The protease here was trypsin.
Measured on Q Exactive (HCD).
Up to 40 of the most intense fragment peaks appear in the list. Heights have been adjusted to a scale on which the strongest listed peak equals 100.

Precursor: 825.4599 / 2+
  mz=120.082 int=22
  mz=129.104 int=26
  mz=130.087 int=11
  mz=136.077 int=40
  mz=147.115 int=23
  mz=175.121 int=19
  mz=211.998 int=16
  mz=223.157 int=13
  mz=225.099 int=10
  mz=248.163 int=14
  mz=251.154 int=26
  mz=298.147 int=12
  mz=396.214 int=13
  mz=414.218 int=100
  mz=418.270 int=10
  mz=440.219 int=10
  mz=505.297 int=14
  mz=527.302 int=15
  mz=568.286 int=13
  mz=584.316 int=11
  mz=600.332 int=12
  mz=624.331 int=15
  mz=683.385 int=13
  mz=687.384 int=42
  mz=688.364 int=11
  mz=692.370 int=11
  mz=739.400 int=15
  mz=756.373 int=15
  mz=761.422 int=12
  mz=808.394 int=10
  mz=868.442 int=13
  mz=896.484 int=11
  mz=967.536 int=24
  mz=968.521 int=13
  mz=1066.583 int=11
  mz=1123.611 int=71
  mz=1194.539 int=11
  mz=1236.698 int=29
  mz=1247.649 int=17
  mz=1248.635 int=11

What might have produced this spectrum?
1. LYHLGVVEAYSGLTK: 99%

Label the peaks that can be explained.
y1-H2O 129.10
y1-NH3 130.09
Y immonium 136.08
y1 147.12
internal HL-CO 223.16
y2 248.16
internal HL 251.15
b3-H2O 396.21
b3 414.22
y4 418.27
y5 505.30
b4 527.30
b5 584.32
b6 683.39
y13²⁺ 687.38
y7 739.40
y8 868.44
y9 967.54
y10 1066.58
y11 1123.61
y12 1236.70

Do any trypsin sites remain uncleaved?
None were missed.

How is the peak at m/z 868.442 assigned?
Identity of m/z 868.442: y8 - the last 8 residues (EAYSGLTK), charge 1+.